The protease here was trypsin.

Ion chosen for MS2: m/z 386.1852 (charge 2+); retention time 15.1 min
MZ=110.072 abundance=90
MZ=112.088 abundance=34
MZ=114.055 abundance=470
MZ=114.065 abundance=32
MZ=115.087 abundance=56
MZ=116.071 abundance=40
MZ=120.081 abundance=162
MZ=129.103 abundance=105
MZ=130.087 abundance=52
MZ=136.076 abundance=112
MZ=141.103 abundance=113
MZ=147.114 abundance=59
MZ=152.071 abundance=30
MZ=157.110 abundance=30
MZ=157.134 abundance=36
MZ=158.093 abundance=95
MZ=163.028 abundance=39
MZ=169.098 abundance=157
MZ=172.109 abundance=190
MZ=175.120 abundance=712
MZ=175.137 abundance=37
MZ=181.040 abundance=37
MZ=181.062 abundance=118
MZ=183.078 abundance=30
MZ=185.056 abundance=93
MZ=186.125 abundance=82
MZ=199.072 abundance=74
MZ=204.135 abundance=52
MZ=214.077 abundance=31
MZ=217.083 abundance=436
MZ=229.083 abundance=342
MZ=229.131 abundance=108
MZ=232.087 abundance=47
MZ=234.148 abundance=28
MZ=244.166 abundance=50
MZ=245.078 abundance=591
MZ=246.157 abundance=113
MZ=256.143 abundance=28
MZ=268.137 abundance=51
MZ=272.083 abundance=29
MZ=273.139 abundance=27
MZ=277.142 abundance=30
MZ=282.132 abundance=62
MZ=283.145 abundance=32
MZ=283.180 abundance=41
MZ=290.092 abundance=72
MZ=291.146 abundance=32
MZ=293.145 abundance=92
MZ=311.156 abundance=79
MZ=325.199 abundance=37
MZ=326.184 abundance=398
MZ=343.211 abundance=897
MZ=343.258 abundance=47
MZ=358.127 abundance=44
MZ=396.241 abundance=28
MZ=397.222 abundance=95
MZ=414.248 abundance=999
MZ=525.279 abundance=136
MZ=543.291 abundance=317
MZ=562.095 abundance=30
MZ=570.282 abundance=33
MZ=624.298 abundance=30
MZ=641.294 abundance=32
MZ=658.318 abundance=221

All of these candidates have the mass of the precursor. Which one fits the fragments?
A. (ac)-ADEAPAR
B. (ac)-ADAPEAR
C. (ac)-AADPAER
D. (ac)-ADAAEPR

A, (ac)-ADEAPAR. Series b and y, matched ions: 9 for A, 6 for B, 3 for C and 5 for D.

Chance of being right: 0.99
Peak assignments:
* 414.25 = y4
* 343.21 = y3
* 175.12 = y1
* 245.08 = int. DE
* 114.06 = b1
* 217.08 = int. DE-CO
* 326.18 = y3-NH3
* 229.08 = b2
* 543.29 = y5
* 658.32 = y6
* 169.10 = int. AP
* 525.28 = y5-H2O
* 141.10 = int. AP-CO
* 246.16 = y2
* 229.13 = y2-NH3
* 158.09 = y1-NH3
* 397.22 = y4-NH3
* 358.13 = b3
* 325.20 = y3-H2O
* 112.09 = imm. R-NH3
* 641.29 = y6-NH3
* 157.11 = y1-H2O
* 396.24 = y4-H2O